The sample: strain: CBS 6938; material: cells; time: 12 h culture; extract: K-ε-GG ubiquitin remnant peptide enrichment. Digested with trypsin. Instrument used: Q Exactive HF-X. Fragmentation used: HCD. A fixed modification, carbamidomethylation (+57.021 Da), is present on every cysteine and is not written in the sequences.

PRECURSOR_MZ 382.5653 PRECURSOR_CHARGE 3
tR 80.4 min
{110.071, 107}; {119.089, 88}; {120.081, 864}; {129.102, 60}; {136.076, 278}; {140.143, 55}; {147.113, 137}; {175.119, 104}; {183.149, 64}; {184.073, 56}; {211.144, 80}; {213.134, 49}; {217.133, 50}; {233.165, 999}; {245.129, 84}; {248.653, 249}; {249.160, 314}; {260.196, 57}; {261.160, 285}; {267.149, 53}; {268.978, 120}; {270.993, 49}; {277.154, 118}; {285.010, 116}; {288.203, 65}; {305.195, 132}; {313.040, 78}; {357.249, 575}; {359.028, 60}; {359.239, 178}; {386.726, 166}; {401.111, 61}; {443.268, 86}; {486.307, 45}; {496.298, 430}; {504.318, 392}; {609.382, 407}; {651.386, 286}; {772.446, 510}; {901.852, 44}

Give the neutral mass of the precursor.
It comes to 1144.674 Da, via (m/z − 1.00728) × 3.

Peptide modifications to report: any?
The answer is no.

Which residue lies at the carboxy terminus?
R, that is, arginine.

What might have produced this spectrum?
LFIYLHAIR
Reliability: 0.99

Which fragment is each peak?
Imm-H at 110.071, Imm-F at 120.081, Imm-Y at 136.076, y1+ at 175.119, a2+ at 233.165, y4++ at 248.653, internal IY-CO at 249.160, b2+ at 261.160, internal IY at 277.154, y2+ at 288.203, y5++ at 305.195, y3+ at 359.239, y6++ at 386.726, y7++ at 443.268, y4+ at 496.298, y5+ at 609.382, y6+ at 772.446